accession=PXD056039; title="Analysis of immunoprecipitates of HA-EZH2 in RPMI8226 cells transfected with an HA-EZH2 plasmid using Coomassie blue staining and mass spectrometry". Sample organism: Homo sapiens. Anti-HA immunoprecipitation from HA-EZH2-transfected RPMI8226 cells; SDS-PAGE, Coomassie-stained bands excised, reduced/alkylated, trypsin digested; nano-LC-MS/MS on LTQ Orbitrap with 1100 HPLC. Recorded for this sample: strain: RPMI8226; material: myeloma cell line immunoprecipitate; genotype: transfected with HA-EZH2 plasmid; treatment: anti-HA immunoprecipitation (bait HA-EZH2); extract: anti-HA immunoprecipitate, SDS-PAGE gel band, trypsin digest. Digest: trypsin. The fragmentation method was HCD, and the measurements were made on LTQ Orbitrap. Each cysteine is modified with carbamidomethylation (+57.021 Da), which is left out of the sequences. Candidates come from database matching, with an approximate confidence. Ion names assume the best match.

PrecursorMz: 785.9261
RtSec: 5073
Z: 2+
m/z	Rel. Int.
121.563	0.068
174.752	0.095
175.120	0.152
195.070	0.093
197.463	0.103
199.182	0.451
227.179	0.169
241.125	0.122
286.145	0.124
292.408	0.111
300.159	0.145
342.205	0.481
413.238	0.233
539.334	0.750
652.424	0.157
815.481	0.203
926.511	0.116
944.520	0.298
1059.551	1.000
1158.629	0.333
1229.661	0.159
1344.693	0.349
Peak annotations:
* 175.120 = y1
* 199.182 = a2
* 227.179 = b2
* 300.159 = internal-LDA
* 342.205 = b3
* 413.238 = b4
* 539.334 = y5
* 652.424 = y6
* 815.481 = y7
* 926.511 = y8-H2O
* 944.520 = y8
* 1059.551 = y9
* 1158.629 = y10
* 1229.661 = y11
* 1344.693 = y12
Rank 1: LLDAVDT[+27.9949]YIPVPAR (0.90)
Modifications: formylation on T7; Mass error: -1.7 ppm; Share of listed intensity explained: 87%; Protein: Elongation factor Tu, mitochondrial (TUFM, P49411); Position in protein: 242-255; Precursor neutral mass: 1569.838 Da; Residues the ladder does not order: P10-A13